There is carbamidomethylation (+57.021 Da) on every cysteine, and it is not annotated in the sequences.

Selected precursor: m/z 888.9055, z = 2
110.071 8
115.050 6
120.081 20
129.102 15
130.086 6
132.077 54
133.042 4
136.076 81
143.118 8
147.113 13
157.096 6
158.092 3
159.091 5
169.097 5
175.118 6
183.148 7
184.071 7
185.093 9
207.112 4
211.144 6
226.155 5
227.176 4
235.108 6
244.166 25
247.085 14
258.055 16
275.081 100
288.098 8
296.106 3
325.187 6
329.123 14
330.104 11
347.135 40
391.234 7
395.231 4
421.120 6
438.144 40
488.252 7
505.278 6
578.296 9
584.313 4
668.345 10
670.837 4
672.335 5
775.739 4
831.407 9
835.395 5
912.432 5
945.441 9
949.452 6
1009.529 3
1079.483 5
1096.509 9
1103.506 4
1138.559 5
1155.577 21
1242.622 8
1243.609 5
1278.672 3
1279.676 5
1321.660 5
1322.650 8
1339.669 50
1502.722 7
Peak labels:
120.081  imm. F
129.102  y1-H2O
130.086  y1-NH3
133.042  imm. C(cam)
136.076  imm. Y
147.113  y1
157.096  internal PS-CO
183.148  internal PL-CO
185.093  internal PS
211.144  internal PL
226.155  y2-H2O
244.166  y2
247.085  a2
258.055  b2-NH3
275.081  b2
325.187  internal PLN
391.234  y3
395.231  internal PSPL
421.120  b3-NH3
438.144  b3
488.252  y4-NH3
505.278  y4
578.296  y9 2+
668.345  y5
672.335  internal PSPLNY
831.407  y6
945.441  y7
1138.559  y9-NH3
1155.577  y9
1242.622  y10
1321.660  y11-H2O
1322.650  y11-NH3
1339.669  y11
1502.722  y12
Candidate: NCYPSPLNYYNFPK
Posterior probability: 0.99
Alternatives: none
Theoretical neutral mass: 1775.7977 Da | Mass error: -0.7 ppm | Bonds covered: 11 of 13 | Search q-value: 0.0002 | Species: Homo sapiens | Neutral mass: 1775.796 Da | Order not shown by the fragments: N1-C2, P6-L7

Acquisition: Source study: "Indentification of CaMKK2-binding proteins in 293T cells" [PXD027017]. The sample was prepared from Homo sapiens. Flag immunoprecipitation from 293T cells overexpressing Flag-EV or Flag-CaMKK2; SDS-PAGE separation, in-gel digestion, peptide extraction; LC-MS/MS on Q Exactive; Proteome Discoverer 2.1. Experimental condition: strain: HEK293T; material: cells; genotype: Flag empty vector; treatment: pull-down control (Flag empty vector); extract: anti-Flag immunoprecipitate. The sample was digested using trypsin. Instrument: Q Exactive; fragmentation: HCD.